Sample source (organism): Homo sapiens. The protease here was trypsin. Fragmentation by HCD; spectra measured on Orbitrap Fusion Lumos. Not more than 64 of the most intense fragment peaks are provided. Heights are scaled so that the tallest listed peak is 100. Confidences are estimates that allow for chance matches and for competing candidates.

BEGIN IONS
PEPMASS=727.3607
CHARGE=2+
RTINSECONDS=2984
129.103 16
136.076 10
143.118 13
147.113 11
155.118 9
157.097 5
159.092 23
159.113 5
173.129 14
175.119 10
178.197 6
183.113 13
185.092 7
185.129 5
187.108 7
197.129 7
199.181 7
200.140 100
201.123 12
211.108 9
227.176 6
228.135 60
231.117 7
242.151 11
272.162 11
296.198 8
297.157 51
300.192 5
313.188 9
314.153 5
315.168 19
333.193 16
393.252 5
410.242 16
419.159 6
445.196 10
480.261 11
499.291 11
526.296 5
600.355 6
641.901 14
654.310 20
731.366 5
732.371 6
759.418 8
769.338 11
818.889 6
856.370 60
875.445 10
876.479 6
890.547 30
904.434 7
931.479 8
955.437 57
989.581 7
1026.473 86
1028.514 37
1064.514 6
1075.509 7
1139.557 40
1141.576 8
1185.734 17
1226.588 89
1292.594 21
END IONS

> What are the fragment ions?
y1 (147.113), y2 (333.193), y3 (480.261), y4 (654.310), y5 (769.338), y6 (856.370), y7 (955.437), y8 (1026.473), y9 (1139.557), y10 (1226.588), b2 (228.135), b3 (315.168), b5 (499.291), y1-H2O (129.103), b2-NH3 (211.108), b3-H2O (297.157), b4-H2O (410.242), a2 (200.140), internal VS-CO (159.113), internal LS-CO (173.129), internal LS-H2O (183.113), internal LA (185.129), internal VS (187.108), internal LS (201.123), internal SLA (272.162), immonium W (159.092)

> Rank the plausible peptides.
* NLSLAVSDC(pam)FWK 0.90

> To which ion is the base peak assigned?
Ion a2 is the peak at m/z 200.140: the first 2 residues (NL), charge 1+, minus CO.

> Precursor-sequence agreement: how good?
m/z calculated: 727.3608. Resulting error: -0.2 ppm.

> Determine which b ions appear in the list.
b2, b3 and b5.